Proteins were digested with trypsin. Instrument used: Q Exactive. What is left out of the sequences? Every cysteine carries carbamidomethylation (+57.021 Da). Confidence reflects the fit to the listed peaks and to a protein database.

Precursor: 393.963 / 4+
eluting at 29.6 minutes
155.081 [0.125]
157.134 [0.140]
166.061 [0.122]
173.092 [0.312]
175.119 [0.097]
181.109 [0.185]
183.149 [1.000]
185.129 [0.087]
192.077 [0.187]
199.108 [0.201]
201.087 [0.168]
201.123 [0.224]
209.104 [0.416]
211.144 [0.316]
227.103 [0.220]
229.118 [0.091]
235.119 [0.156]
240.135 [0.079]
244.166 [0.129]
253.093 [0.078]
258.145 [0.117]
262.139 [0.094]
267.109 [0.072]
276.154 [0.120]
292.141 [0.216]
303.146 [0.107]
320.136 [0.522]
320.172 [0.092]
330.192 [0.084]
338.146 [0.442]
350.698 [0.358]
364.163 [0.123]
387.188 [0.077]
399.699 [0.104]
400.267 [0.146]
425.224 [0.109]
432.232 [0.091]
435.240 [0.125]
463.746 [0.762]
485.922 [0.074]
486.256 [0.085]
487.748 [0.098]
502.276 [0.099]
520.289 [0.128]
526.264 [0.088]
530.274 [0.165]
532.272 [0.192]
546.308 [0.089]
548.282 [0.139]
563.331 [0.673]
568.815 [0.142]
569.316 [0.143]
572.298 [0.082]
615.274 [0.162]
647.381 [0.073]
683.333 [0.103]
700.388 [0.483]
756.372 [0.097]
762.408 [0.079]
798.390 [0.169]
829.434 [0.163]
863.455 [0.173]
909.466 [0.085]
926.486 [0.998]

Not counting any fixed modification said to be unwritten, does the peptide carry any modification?
No, there is none to report.

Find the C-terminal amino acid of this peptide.
Lysine, K.

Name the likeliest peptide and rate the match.
VEAHPIPEHYRPK, probability 99%

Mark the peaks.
{"926.49": "y7+", "463.75": "y7++", "563.33": "y4+", "320.14": "int. EAH-H2O", "700.39": "y5+", "338.15": "int. EAH", "350.70": "y5++", "201.12": "a2+", "829.43": "y6+", "400.27": "y3+", "569.32": "y9++ 13C", "568.82": "y9++", "244.17": "y2+", "520.29": "y8++", "364.16": "int. PEH", "229.12": "b2+", "546.31": "y4-NH3+", "909.47": "y7-NH3+"}

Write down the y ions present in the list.
y2, y3, y4, y5, y6, y7, y8 and y9.

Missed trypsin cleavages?
Missed cleavages: none.

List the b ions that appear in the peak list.
b2.